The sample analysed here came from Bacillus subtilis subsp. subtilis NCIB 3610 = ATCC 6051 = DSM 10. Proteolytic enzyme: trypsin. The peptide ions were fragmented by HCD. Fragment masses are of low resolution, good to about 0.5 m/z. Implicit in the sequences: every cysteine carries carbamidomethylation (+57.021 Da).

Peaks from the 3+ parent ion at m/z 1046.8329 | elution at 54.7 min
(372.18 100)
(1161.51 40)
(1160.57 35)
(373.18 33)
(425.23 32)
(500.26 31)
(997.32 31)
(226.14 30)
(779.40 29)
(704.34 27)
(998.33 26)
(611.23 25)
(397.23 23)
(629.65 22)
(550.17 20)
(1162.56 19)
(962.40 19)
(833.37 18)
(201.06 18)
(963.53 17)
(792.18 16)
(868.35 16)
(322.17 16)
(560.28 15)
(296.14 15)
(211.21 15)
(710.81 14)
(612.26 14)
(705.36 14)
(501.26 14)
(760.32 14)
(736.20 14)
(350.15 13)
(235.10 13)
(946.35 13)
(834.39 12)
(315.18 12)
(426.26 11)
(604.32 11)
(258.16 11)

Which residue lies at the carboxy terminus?
Lysine [K].

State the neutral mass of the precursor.
Neutral mass = 3 × (m/z − 1.00728) = 3137.477 Da.

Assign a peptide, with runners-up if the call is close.
1. (-17.03)-QLAEWKEEYPLWYVDNEEEGFKPQK, 99%

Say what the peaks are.
372.18 -> y3 | 1160.57 -> b9 | 373.18 -> y3 M+1 | 425.23 -> b4 | 500.26 -> y4 | 997.32 -> b8 | 704.34 -> y6 | 611.23 -> b5 | 962.40 -> y8 | 833.37 -> y7 | 792.18 -> y13^2 | 868.35 -> b7 | 296.14 -> b3 | 710.81 -> y12^2 | 705.36 -> y6 M+1 | 501.26 -> y4 M+1 | 834.39 -> y7 M+1 | 426.26 -> b4 M+1 | 258.16 -> y2-17